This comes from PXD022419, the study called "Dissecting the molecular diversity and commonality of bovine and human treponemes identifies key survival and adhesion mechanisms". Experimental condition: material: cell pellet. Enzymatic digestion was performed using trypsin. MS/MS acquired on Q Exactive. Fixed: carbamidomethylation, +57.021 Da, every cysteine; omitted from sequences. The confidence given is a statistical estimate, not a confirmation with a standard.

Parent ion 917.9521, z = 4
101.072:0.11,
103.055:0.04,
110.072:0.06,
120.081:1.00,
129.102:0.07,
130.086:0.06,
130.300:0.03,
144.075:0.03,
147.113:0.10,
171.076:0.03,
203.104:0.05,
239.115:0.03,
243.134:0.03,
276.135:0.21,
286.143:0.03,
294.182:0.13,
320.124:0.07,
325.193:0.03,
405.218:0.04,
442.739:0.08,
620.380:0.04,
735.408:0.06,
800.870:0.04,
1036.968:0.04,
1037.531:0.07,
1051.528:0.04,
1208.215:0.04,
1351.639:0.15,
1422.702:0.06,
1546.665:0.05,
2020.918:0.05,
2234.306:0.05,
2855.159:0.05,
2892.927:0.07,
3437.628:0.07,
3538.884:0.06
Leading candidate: GAFQTLLGDFVSTEDGTGIVHTAPGFGEEDNLVFK [about even]
Marked peaks:
- 147.113: y1+
- 294.182: y2+
- 620.380: y5+
- 735.408: y6+
- 1351.639: y12+
- 1422.702: y13+
- 276.135: b3+
- 129.102: y1-H2O+
- 130.086: y1-NH3+
- 101.072: a2+
- 239.115: internal HT
- 286.143: internal LGD
- 320.124: internal GDF
- 110.072: imm H
- 120.081: imm F